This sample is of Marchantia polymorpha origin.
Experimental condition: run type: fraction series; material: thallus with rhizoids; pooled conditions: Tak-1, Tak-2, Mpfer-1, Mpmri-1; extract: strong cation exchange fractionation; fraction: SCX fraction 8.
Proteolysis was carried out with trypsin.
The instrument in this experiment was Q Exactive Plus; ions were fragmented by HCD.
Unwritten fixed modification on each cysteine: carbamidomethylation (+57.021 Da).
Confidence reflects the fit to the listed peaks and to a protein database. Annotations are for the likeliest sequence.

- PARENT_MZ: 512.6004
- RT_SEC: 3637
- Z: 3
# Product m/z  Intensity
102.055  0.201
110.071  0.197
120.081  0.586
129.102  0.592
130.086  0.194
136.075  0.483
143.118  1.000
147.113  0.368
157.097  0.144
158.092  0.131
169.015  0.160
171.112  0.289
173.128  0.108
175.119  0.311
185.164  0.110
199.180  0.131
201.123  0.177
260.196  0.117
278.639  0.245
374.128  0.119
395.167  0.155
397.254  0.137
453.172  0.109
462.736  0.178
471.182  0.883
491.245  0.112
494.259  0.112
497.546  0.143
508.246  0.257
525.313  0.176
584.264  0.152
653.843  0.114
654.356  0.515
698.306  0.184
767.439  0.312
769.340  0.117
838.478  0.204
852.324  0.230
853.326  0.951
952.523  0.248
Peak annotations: y1 +K = 147.113; y2 +I = 260.196; y3 +H = 397.254; y4 +Q = 525.313; y5 +E = 654.356; y6 +L = 767.439; y7 +A = 838.478; y8 +N = 952.523; b5 = 471.182; b6 +I = 584.264; b7 +N = 698.306; b8 +A = 769.340; y1-H2O = 129.102; y1-NH3 = 130.086; b5-H2O = 453.172; a2 = 157.097; internal-SGND = 374.128; internal-EQH = 395.167; imm(E) = 102.055; imm(H) = 110.071
Sequence: PSGNDINALEQHIK (prob. 99%)
Mods: none
Molecular formula: C65H106N20O23
Calculated monoisotopic mass: 1534.7740 Da
Error: +3.5 ppm
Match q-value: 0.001
Protein match: UDP-arabinopyranose mutase (AXG93_3217s1280, A0A176VXV8)
Location: 115-128
Measured neutral mass: 1534.779 Da
Order taken from the database: P1-D5